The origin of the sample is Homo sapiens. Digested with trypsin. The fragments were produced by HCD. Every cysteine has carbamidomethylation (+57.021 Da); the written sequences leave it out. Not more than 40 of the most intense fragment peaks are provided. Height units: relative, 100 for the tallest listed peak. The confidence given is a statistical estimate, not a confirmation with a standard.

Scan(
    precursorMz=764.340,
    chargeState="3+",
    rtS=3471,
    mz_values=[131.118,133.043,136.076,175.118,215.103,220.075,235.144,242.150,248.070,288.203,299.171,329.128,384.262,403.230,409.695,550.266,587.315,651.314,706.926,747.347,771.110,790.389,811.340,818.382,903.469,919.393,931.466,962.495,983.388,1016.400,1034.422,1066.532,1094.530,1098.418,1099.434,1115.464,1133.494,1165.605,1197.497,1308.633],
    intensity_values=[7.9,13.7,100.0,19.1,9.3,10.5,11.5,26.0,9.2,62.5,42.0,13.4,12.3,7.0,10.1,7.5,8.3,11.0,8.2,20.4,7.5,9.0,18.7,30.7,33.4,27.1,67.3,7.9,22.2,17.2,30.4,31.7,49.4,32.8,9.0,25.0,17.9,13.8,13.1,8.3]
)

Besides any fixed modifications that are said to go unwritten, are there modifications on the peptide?
Yes, report oxidation on M16.

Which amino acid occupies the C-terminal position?
Arginine, written R.

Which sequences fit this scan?
1. CSVIRDSLYVDGDCTM[+15.9949]DIR, very high

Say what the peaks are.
{"a1": 133.043, "Y immonium": 136.076, "y1": 175.118, "internal VD": 215.103, "a2": 220.075, "b2": 248.070, "y2": 288.203, "b3-H2O": 329.128, "y3": 403.230, "b7(2+)": 409.695, "y4": 550.266, "y5-CH4SO": 587.315, "y5": 651.314, "y6-CH4SO": 747.347, "a7": 790.389, "y6": 811.340, "b7": 818.382, "a8": 903.469, "y8-CH4SO": 919.393, "b8": 931.466, "y8": 983.388, "y9-CH4SO": 1034.422, "a9": 1066.532, "b9": 1094.530, "y9": 1098.418, "y10-CH4SO": 1133.494, "y10": 1197.497, "b11": 1308.633}

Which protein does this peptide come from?
Profilin-2 (PFN2, P35080), residues 71 to 89.

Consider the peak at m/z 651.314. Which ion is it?
The ion y5 gives the peak at m/z 651.314; it corresponds to the last 5 residues (TMDIR), charge 1+.

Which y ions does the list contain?
y1, y2, y3, y4, y5, y6, y8, y9 and y10.

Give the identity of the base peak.
The ion Y immonium gives the peak at m/z 136.076; it corresponds to the immonium ion of tyrosine.